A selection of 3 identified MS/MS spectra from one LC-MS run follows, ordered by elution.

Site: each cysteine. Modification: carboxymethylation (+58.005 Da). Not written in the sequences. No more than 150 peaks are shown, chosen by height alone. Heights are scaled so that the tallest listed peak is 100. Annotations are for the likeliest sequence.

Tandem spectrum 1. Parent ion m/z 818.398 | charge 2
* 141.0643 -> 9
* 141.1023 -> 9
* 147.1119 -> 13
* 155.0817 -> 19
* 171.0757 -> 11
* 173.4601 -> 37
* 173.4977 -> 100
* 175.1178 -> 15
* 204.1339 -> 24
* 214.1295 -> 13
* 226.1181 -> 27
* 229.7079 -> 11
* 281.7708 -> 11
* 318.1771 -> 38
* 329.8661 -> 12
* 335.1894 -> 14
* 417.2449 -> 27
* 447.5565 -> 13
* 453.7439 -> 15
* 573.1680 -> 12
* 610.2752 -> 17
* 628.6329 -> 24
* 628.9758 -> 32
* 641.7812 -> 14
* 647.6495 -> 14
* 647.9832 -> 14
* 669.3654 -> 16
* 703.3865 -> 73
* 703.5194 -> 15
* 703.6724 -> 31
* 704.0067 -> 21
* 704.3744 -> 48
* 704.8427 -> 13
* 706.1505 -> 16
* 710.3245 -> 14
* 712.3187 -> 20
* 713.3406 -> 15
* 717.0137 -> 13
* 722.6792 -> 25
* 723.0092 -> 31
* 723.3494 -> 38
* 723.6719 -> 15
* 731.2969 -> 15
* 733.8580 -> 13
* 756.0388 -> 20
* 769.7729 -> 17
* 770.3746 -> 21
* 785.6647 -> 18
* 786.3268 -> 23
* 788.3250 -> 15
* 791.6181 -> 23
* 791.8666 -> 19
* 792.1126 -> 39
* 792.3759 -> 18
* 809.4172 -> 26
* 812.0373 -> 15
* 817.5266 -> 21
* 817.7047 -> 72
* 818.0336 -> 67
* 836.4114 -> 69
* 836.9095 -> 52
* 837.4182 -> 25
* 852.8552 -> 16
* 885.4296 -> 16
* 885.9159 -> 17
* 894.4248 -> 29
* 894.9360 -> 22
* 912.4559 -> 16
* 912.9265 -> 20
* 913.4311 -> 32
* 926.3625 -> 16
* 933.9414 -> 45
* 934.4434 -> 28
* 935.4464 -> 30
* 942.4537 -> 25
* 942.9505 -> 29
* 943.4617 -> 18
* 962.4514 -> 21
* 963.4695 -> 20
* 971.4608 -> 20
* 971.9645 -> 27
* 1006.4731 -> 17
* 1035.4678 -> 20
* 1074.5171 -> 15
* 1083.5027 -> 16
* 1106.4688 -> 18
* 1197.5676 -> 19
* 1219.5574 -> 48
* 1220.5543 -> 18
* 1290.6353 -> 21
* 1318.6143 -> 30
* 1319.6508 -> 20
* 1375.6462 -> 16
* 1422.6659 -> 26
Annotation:
1219.5574 b12
318.1771 y4
1318.6143 b13
417.2449 y5
1422.6659 y15
204.1339 y2
1197.5676 y13
1220.5543 b12 M+1
1106.4688 b11
610.2752 b12(2+)
1375.6462 b14
713.3406 b7-NH3
147.1119 y1
214.1295 b2
Peptide call: GRPQGFSCGSAIVGGGK
Match confidence: 0.99
Could also be: none close

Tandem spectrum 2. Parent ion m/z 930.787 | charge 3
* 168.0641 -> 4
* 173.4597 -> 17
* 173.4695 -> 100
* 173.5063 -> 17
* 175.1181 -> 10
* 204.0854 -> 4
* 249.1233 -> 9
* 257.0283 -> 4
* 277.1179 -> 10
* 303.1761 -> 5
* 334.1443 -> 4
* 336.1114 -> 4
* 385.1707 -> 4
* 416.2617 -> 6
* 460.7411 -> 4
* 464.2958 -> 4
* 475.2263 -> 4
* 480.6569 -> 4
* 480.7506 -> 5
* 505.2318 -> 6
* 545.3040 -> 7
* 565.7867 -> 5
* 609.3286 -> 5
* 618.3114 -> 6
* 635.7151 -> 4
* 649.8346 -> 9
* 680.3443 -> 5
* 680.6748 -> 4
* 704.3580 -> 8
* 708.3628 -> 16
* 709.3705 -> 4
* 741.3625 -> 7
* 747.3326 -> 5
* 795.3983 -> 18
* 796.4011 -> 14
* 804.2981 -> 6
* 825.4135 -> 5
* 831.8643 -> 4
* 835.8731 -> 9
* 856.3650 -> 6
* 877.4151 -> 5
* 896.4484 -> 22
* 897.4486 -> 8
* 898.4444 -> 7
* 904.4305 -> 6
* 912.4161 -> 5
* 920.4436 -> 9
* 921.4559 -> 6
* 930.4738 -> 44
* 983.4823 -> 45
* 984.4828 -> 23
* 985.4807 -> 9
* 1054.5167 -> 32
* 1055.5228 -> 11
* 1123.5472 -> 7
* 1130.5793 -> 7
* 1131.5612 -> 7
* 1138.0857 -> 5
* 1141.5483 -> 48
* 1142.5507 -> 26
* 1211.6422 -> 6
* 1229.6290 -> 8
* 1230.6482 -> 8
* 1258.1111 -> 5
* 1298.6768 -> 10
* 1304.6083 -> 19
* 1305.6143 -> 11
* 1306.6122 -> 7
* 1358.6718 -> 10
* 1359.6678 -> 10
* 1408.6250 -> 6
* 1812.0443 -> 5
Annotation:
1141.5483 y10
983.4823 y8
1054.5167 y9
1142.5507 y10 M+1
984.4828 y8 M+1
896.4484 y7
1304.6083 y11
795.3983 y6
708.3628 y5
796.4011 y6 M+1
1055.5228 y9 M+1
1305.6143 y11 M+1
1359.6678 b12 M+1
277.1179 b2
175.1181 y1
1358.6718 b12
249.1233 a2
985.4807 y8 M+2
1229.6290 b11
897.4486 y7 M+1
545.3040 y4
1306.6122 y11 M+2
1130.5793 b10
898.4444 y7 M+2
1123.5472 b20(2+)
618.3114 b5
904.4305 b16(2+)
1211.6422 b11-H2O
505.2318 b4
416.2617 y3
565.7867 b10(2+)
825.4135 b14(2+)
303.1761 y2
709.3705 y5 M+1
385.1707 int PTGE
Peptide call: FELDLKPTGEVEQYSASTSYELQR
Match confidence: 0.99
Could also be: none close

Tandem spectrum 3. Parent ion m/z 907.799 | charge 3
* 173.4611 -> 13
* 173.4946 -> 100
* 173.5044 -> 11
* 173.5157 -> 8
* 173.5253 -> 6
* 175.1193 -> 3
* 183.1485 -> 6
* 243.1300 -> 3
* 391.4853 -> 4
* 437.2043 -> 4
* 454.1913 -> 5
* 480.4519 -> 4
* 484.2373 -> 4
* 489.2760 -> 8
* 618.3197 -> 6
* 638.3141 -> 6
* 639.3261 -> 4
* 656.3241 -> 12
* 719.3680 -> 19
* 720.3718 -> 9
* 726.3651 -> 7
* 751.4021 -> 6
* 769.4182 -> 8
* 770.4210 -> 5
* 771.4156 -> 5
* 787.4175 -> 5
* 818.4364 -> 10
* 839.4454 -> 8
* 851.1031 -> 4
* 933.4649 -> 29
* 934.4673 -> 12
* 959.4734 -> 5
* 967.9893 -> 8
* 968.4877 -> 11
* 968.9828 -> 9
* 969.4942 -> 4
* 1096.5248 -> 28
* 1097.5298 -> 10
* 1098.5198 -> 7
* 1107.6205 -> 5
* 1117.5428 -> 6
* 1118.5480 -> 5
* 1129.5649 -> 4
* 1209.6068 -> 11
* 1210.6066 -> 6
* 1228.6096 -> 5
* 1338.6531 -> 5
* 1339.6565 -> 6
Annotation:
933.4649 y8
1096.5248 y9
719.3680 y6
934.4673 y8 M+1
656.3241 b7-H2O
1209.6068 y10
968.4877 y17(2+) M+1
1097.5298 y9 M+1
818.4364 y7
720.3718 y6 M+1
968.9828 y17(2+) M+2
967.9893 y17(2+)
489.2760 y4
726.3651 y12(2+)
1210.6066 y10 M+1
618.3197 y5
1339.6565 y11 M+1
787.4175 b8
1338.6531 y11
959.4734 y17-NH3(2+)
484.2373 int PIASD
175.1193 y1
Peptide call: GTETTLALPIASDLELYDVTENSLR
Match confidence: 0.90
Could also be: none close

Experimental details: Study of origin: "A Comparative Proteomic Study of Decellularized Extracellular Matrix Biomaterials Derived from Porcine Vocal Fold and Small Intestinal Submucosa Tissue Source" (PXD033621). The sample originates from Sus scrofa. Sample details: material: vocal fold; treatment: native (not decellularized). Protein digestion was performed with trypsin. Analysis was carried out on Orbitrap Fusion.